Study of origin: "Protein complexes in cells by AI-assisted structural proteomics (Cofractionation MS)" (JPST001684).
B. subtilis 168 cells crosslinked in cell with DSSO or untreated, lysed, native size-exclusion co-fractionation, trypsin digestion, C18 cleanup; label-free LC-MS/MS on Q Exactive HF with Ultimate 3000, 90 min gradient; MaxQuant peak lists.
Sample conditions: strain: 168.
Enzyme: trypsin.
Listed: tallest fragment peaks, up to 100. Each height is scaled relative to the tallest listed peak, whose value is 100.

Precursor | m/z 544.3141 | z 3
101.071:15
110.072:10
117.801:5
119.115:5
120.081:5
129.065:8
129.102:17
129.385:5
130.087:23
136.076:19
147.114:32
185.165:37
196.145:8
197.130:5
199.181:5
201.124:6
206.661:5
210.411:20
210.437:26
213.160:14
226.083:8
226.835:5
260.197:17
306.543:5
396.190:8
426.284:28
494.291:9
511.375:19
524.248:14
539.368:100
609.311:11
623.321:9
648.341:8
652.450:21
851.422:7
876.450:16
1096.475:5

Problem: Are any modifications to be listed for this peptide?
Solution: None to report.

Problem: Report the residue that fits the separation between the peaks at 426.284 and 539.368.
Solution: Difference 113.084, in line with leucine or isoleucine (L/I) (residue mass 113.084).

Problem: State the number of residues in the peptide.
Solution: 14 amino acid residues.

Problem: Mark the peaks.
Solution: y1 147.114 | y2 260.197 | y4 494.291 | y7 851.422 | b4 426.284 | b5 539.368 | b6 652.450 | y1-H2O 129.102 | y1-NH3 130.087 | b2-NH3 2+ 120.081 | a5 511.375 | immonium Q 101.071 | immonium Y 136.076

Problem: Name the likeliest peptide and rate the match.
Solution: RVGLLLQNQDAYLK [99%]